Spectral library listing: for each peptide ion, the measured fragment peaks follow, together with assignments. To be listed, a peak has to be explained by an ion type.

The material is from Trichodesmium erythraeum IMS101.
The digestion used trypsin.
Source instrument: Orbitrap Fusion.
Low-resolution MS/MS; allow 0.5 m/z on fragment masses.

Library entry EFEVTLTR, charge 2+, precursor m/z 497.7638
157.1	11	y(1)-H2O
175.1	23	y(1)
249.1	38	a(2)
259.1	24	b(2)-H2O or y(2)-NH3
276.1	21	y(2)
372.2	9	y(3)-NH3
388.2	18	b(3)-H2O
389.2	22	y(3)
473.3	9	y(4)-NH3
490.3	100	y(4)
491.3	26	y(4) 13C
589.3	71	y(5)
590.3	25	y(5) 13C
700.4	17	y(6)-H2O
718.4	79	y(6)
Probability correct: 99%